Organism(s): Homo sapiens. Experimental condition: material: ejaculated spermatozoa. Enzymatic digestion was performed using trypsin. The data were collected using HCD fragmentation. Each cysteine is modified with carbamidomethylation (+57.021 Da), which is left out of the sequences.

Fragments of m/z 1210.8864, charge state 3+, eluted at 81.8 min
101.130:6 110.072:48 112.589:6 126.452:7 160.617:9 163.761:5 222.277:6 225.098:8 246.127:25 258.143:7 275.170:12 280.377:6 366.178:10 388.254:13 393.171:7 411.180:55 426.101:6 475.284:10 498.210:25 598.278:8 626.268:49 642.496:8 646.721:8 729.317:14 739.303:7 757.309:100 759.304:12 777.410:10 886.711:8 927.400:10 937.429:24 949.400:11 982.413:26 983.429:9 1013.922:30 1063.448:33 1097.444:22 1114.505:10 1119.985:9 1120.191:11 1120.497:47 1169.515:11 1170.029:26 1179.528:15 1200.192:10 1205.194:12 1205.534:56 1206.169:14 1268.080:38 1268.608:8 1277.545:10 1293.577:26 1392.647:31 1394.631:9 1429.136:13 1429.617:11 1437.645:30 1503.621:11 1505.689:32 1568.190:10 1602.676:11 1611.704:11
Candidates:
1) CIHSGAMPQN[Deamidated]YQDSLGHEVIVNNQCSTNSLQK, probability 0.90
2) CIHSGAMPQ[Deamidated]NYQDSLGHEVIVNNQCSTNSLQK, probability 0.05
Too few site-determining ions to place the modification firmly.
Chemical formula: C149H236N46O54S3
Calculated mass: 3629.6297 Da
Mass error: +2.1 ppm
Intensity explained: 61%
Backbone bonds with an ion: 17 of 31
Source protein: A-kinase anchor protein 4 (AKAP4, Q5JQC9)
Protein positions: 741-772
Observed mass: 3629.637 Da
Annotation for the first candidate: 110.072: H immonium; 225.098: internal-HS; 246.127: a2; 258.143: y2-NH3; 275.170: y2; 366.178: internal-HEV; 388.254: y3; 393.171: b3-H2O; 411.180: b3; 475.284: y4; 498.210: b4; 626.268: b6; 729.317: a7; 739.303: b7-H2O; 757.309: b7; 777.410: y7; 937.429: y8; 949.400: b17²⁺; 982.413: b9; 1013.922: b18²⁺; 1063.448: b19²⁺; 1097.444: b10; 1119.985: b20²⁺; 1169.515: b21²⁺; 1179.528: y10; 1205.194: prec-NH3³⁺; 1293.577: y11; 1392.647: y12; 1429.136: y25-NH3²⁺; 1437.645: y25²⁺